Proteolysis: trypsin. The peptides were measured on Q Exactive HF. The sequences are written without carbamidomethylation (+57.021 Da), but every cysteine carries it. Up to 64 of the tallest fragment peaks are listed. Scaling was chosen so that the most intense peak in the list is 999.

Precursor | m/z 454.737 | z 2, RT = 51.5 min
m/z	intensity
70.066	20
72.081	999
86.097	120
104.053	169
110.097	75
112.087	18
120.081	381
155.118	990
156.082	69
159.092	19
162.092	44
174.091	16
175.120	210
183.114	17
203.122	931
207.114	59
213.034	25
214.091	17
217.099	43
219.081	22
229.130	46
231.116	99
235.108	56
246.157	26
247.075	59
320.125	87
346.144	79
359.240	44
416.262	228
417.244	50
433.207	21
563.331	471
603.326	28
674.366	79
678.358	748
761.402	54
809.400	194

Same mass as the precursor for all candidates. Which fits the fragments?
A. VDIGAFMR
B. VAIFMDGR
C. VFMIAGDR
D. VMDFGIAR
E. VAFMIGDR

The answer is D. Match counts for b and y ions: 3 for A, 2 for B, 2 for C, 9 for D and 2 for E.

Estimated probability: 99%
Fragment assignments:
Imm-V 72.081
Imm-L/I 86.097
Imm-M 104.053
Imm-R-NH3 112.087
Imm-F 120.081
y1 175.120
a2 203.122
int(MD-CO) 219.081
y2-NH3 229.130
b2 231.116
y2 246.157
int(MD) 247.075
int(DFG) 320.125
b3 346.144
y3 359.240
y4 416.262
int(DFGI) 433.207
y5 563.331
y6 678.358
y7 809.400